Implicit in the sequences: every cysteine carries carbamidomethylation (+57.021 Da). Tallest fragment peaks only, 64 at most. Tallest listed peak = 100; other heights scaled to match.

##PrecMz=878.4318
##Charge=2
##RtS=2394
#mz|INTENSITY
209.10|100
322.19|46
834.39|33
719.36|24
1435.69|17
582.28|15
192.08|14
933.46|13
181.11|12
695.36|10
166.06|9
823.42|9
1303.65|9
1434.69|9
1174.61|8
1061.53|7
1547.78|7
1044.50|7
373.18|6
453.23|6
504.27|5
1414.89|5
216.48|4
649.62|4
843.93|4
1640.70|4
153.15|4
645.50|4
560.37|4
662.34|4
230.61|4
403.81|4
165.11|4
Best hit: AHIMEIQVN(deam)GGTIEDK, 0.99
Modifications: deamidation on N9; Chemical formula: C74H122N20O27S; Mass error: -1.1 ppm; Intensity explained: 79%; Source protein: 60S ribosomal protein L3 (LOC113506956, A0A7E5WYP5); Protein positions: 178-193; Taxon: Trichoplusia ni; Order not fixed by the main ion series: A1-H2, G11-T12, I13-K16
Marked peaks:
  181.11 a2
  209.10 b2
  322.19 b3
  373.18 y3-H2O
  453.23 b4
  504.27 y4
  582.28 b5
  662.34 y6
  695.36 b6
  719.36 y7
  823.42 b7
  834.39 y8
  933.46 y9
  1044.50 y10-NH3
  1061.53 y10
  1174.61 y11
  1303.65 y12
  1434.69 y13
  1547.78 y14

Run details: The sample material stems from Trichoplusia ni. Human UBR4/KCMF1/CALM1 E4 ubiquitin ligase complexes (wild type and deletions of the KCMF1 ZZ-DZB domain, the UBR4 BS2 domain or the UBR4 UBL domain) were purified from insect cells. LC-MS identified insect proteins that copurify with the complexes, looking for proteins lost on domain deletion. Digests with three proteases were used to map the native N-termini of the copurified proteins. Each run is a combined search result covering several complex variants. Sample details: strain: High Five cells; material: purified recombinant human UBR4/KCMF1/CALM1 complex with copurified insect proteins; extract: HisTrap affinity and size-exclusion purification. Proteins were proteolysed with trypsin. The fragmentation method was HCD, and the measurements were made on Orbitrap Exploris 480.